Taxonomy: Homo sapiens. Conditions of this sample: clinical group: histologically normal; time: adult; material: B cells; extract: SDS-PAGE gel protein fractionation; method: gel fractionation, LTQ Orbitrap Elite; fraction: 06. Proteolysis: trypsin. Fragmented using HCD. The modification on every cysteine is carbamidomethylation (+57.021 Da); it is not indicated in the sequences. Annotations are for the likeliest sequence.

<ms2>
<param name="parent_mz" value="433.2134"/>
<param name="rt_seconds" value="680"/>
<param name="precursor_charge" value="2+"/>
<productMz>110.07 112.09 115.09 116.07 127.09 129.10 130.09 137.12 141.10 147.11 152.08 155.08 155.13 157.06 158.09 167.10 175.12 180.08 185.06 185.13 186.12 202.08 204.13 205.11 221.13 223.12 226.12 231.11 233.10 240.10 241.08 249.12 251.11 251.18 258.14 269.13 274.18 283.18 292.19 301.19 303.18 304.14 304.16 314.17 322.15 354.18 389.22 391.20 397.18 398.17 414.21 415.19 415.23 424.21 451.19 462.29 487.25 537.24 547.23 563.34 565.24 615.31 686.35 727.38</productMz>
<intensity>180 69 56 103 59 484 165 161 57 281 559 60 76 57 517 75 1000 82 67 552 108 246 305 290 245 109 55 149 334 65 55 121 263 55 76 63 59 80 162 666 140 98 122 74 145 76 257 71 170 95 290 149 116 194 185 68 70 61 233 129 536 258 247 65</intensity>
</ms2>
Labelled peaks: 147.11 y1 +K, 204.13 y2 +G, 301.19 y3 +P, 415.23 y4 +N, 615.31 y6 +AE, 686.35 y7 +A, 180.08 b1 +[Acetyl]-H, 251.11 b2 +A, 322.15 b3 +A, 451.19 b4 +E, 565.24 b5 +N, 129.10 y1-H2O, 130.09 y1-NH3, 186.12 y2-H2O, 283.18 y3-H2O, 233.10 b2-H2O, 304.14 b3-H2O, 547.23 b5-H2O, 152.08 a1, 223.12 a2, 537.24 a5, 424.21 precursor-H2O^2, 127.09 int(PG-CO), 155.08 int(PG), 269.13 int(NPG), 398.17 int(ENPG), 110.07 imm(H)
Candidate: [Acetyl]-HAAENPGK 99%
Modified residues: acetylation on the N-terminus
Theoretical neutral mass: 864.4090 Da
Share of listed intensity explained: 50%
Cleavages seen: 7 of 7
From protein: Heterogeneous nuclear ribonucleoprotein U (HNRNPU, Q00839)
Residues the ladder does not order: none